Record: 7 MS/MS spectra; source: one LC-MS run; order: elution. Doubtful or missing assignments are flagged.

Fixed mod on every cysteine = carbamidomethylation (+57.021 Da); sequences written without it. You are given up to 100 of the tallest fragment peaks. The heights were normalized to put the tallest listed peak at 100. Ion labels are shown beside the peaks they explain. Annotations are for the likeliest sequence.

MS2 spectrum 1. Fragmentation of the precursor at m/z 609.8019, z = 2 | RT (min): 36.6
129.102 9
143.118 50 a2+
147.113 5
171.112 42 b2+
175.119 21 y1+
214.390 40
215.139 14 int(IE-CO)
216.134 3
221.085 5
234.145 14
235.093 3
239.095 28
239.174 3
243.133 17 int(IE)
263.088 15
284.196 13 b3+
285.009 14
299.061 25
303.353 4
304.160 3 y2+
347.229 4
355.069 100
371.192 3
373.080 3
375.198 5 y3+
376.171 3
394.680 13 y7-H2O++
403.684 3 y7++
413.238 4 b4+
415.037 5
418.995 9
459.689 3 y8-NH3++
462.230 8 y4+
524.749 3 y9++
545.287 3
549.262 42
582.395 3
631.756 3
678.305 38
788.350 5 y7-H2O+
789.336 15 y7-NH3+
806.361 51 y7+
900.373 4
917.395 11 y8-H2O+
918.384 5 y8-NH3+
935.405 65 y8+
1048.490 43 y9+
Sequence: AVIESE[Methyl]NSAER [strong]
Calculated mass: 1217.5888 Da
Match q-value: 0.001
Neutral mass: 1217.589 Da

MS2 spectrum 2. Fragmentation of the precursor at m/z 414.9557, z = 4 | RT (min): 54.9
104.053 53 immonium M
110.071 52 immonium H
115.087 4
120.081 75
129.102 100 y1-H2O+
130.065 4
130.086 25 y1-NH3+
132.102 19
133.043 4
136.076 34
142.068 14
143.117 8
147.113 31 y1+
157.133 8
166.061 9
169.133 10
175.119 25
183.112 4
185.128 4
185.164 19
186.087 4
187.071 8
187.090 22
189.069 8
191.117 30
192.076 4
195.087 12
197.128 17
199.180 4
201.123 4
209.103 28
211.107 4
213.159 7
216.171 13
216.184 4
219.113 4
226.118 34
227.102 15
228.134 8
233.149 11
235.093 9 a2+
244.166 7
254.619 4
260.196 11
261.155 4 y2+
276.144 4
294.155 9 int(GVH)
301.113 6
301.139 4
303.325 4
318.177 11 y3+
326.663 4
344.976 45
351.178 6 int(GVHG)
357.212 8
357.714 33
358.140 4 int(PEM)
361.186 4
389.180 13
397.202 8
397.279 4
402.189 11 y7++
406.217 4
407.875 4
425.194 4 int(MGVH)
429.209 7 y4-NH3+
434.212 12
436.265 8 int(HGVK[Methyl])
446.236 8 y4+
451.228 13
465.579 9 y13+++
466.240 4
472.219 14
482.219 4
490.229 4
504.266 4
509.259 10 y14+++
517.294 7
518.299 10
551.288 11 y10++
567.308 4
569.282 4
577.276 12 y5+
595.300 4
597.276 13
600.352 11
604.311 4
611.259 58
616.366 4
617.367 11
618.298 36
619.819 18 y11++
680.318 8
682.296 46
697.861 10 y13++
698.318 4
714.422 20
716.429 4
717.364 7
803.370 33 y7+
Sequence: MMGVHGVK[Methyl]PEMQGNK [moderate]
Neutral mass: 1655.794 Da

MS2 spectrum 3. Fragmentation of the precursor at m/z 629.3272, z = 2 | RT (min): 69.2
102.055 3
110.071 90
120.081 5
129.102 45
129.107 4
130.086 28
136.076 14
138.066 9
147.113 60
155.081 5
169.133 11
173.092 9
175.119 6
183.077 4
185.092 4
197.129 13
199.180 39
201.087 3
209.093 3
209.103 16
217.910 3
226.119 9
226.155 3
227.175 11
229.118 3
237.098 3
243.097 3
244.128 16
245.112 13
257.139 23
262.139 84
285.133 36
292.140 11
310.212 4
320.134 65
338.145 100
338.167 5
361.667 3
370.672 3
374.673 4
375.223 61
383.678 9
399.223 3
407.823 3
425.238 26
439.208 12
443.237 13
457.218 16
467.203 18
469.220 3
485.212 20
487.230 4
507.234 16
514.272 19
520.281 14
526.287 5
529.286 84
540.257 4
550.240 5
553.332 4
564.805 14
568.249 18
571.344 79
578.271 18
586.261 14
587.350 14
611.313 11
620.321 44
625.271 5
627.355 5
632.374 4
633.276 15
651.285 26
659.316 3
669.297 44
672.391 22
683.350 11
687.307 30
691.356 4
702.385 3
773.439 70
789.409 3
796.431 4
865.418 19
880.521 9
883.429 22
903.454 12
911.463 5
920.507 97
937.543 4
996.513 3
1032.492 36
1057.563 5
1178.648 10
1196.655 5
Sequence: not identified
Neutral mass: 1256.640 Da

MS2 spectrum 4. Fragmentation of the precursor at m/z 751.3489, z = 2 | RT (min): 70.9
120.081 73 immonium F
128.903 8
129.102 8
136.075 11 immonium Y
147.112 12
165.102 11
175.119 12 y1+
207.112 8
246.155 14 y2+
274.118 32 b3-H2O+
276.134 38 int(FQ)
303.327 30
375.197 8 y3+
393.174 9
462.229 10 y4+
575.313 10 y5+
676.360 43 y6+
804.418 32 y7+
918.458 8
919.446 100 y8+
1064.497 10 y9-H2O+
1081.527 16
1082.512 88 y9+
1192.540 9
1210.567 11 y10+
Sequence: GSFQYN[Deamidated]QTLSEAR [strong]; else GSFQ[Deamidated]YNQTLSEAR [very weak]
These differ only in where the modification sits.
Calculated mass: 1500.6845 Da
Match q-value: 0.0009
Neutral mass: 1500.683 Da

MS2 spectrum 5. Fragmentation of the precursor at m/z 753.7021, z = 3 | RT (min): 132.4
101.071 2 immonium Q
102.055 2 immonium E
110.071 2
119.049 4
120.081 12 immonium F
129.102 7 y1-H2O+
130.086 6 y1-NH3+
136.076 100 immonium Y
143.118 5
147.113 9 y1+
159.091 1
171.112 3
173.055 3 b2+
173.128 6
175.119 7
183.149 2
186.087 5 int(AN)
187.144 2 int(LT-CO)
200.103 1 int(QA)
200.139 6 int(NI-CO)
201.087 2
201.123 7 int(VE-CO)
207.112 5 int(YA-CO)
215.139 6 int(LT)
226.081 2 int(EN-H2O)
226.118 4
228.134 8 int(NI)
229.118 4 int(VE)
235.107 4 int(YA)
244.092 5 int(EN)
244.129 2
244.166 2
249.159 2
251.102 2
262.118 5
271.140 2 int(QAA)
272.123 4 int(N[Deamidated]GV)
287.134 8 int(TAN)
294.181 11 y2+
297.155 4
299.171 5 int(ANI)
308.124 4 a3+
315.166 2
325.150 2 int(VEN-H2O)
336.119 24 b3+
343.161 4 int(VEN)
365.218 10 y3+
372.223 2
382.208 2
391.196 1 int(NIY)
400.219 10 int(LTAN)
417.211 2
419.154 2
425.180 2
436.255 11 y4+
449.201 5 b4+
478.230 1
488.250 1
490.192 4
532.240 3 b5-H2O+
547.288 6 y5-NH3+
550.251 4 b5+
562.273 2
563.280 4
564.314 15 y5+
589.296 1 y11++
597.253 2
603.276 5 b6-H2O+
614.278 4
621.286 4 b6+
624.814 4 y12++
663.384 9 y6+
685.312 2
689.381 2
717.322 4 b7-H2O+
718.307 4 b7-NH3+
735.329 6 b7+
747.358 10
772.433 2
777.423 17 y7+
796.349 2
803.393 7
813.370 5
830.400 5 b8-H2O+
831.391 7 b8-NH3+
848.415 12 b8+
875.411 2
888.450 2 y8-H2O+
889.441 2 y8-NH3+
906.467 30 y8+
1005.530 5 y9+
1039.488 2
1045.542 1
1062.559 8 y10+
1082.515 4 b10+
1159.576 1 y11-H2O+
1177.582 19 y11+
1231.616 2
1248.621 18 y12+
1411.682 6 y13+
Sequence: DGYLTANIYAN[Deamidated]GVENVQAAFK [strong]
Calculated mass: 2258.0855 Da
Neutral mass: 2258.084 Da

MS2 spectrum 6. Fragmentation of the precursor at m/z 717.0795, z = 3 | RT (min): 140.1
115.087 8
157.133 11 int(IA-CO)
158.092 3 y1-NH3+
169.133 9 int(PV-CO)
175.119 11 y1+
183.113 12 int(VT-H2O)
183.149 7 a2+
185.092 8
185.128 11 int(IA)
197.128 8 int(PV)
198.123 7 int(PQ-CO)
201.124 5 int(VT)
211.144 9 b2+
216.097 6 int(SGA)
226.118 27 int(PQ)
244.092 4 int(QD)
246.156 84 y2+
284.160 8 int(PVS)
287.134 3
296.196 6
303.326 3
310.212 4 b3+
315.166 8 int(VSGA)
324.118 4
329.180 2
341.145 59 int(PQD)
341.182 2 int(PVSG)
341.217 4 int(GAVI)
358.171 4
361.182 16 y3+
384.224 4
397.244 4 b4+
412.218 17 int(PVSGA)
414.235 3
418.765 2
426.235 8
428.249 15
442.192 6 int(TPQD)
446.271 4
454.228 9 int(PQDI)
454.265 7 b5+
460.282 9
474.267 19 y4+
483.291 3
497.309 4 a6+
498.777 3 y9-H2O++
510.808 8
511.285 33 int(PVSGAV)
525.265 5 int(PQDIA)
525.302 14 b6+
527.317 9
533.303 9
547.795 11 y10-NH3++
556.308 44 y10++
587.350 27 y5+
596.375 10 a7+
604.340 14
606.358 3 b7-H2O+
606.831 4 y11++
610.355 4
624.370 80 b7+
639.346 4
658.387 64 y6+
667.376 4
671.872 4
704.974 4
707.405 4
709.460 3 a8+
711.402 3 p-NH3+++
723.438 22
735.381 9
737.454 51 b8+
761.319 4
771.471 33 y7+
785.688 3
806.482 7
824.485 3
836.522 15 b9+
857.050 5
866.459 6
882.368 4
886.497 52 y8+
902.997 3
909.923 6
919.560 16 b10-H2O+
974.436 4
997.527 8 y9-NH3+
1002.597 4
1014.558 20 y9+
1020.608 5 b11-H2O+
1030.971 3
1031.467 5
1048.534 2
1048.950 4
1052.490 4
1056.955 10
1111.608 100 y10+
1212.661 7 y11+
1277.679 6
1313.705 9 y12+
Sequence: IPVSGAVIVTTPQDIALLDAR [strong]; else VPVSGAIIVTTPQDIALLDAR [very weak]
Another sequence also explains some of the peaks.
Calculated mass: 2148.2154 Da
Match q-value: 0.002
Neutral mass: 2148.217 Da

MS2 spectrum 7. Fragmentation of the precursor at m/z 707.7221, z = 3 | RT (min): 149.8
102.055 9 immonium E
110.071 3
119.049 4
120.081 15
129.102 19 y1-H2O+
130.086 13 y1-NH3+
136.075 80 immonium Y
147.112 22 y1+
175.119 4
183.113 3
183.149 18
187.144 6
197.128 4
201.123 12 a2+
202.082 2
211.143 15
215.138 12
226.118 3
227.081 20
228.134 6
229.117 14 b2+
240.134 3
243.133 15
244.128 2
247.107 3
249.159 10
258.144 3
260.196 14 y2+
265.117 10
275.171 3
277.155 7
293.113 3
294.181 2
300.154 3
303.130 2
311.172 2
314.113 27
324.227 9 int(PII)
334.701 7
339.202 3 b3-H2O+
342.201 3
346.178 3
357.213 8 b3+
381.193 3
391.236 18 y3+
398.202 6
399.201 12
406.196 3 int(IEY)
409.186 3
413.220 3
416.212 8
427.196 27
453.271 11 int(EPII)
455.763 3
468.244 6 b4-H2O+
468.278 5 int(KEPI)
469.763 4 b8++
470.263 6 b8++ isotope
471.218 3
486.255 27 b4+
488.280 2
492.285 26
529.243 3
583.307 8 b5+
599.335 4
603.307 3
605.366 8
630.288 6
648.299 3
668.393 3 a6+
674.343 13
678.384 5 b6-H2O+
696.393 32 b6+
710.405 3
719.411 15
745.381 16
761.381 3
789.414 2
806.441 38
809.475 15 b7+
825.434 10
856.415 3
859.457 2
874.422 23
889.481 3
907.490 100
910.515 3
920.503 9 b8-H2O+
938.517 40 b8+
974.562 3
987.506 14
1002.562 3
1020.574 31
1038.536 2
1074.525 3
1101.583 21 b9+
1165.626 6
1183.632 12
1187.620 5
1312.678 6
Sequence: LDKEPIIEYLNSNVVMLK via the M+3 peak [weak]; else LDKEPIIEYLNSN[Deamidated]VVMLK via the M+2 peak [very weak]; else LDKEPIIEYLN[Deamidated]SNVVMLK via the M+2 peak [very weak]
Deamidation and a 13C precursor both add about 1 Da.
Neutral mass: 2120.144 Da (M+3 peak)

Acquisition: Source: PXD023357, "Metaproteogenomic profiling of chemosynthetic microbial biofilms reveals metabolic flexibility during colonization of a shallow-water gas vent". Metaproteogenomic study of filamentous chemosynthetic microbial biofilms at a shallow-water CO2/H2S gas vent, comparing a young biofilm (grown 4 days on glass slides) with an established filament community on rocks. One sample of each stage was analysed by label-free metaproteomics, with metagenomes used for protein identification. The sample: organism: microbial mat metagenome (Epsilon- and Gammaproteobacteria); material: filamentous microbial biofilm; setting: shallow-water marine gas vent, about 3 m depth; extract: total protein, Laemmli buffer and urea, in-gel trypsin digest; method: label-free nanoLC-MS/MS, C18, Q Exactive HF, data-dependent acquisition. The peptides come from proteins digested with trypsin.